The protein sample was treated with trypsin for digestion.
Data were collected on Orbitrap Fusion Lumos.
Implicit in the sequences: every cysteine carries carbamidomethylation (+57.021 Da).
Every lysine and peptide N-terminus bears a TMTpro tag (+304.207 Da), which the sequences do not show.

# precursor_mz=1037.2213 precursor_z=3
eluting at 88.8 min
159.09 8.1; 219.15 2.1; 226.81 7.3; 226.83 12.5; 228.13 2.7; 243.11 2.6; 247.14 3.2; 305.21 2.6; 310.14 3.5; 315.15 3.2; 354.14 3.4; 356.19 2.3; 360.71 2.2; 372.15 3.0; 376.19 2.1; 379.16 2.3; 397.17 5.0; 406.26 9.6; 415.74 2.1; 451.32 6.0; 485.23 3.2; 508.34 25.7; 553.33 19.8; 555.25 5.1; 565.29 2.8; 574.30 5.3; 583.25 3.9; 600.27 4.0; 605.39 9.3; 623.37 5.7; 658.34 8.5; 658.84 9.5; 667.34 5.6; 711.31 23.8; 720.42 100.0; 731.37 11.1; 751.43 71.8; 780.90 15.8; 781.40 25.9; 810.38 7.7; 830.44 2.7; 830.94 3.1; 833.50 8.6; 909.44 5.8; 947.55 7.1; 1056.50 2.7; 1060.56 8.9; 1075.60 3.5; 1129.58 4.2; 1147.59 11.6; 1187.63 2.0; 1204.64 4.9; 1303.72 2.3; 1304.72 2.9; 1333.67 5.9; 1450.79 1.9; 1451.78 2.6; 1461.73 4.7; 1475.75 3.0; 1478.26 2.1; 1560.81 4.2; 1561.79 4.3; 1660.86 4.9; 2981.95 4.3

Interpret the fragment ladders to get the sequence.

From precursor m/z 1037.2213 and charge 3+, the neutral mass comes to 3108.642 Da.

y ladder, read from the C-terminal end, beginning with water plus a proton (19.018):
y1 451.32: +432.30 = K(+304.21)
y2 508.34: +57.02 = G
y3 623.37: +115.03 = D
y4 720.42: +97.05 = P
y5 833.50: +113.08 = L/I
y6 947.55: +114.05 = N
y7 1075.60: +128.05 = Q
y8 1204.64: +129.04 = E
y9 1303.72: +99.08 = V
y10 1450.79: +147.07 = F
Interval from the last y ion to the full peptide (MH+): 1658.86 = a gap, not read here

From a start of one proton (1.007), the b ions read from the N-terminal end:
b1 406.26: +405.25 = T with the terminal +304.21
b2 553.33: +147.07 = F
b4 751.43: +198.10 = a mass that would fit P + T
b(n) 1060.56: +309.13 = a gap, not read here
b(n) 1147.59: +87.03 = S
b(n) 1333.67: +186.08 = W
b(n) 1461.73: +128.06 = Q

Across the two ladders, b 1461.73 to the complement of y 1450.79: 198.14 = perhaps V + V

That gives TF[198.10 Da][309.13 Da]SWQ[198.14 Da]FVEQNLPDGK; these steps do not settle the rest. L stands for leucine or isoleucine, which have the same mass.

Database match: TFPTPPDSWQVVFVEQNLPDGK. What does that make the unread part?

The gap of 198.10 is PT, calculated 198.100.
The gap of 309.13 is PPD, calculated 309.132.
The gap of 198.14 is VV, calculated 198.137.
Peptide mass: 3108.642 Da (calculated).

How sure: high
Peak identities: 720.42 -> y4+ | 751.43 -> b4+ | 508.34 -> y2+ | 711.31 -> internal PPDSWQ | 553.33 -> b2+ | 1147.59 -> b8+ | 406.26 -> b1+ | 1060.56 -> b7+ | 833.50 -> y5+ | 159.09 -> Imm-W | 947.55 -> y6+ | 451.32 -> y1+ | 1333.67 -> b9+ | 623.37 -> y3+ | 397.17 -> internal PPDS | 1204.64 -> y8+ | 1461.73 -> b10+ | 1129.58 -> b8-H2O+ | 583.25 -> internal PPDSW | 1075.60 -> y7+ | 310.14 -> internal PPD | 354.14 -> internal EQN-H2O | 315.15 -> internal WQ | 247.14 -> internal VF | 485.23 -> internal EQNL | 372.15 -> internal EQN | 1304.72 -> y9+ iso1 | 228.13 -> internal QV | 305.21 -> intact tag | 243.11 -> internal QN | 1451.78 -> y10+ iso1 | 1303.72 -> y9+ | 356.19 -> internal QNL | 360.71 -> y4++ | 376.19 -> internal FVE | 219.15 -> internal VF-CO | 1450.79 -> y10+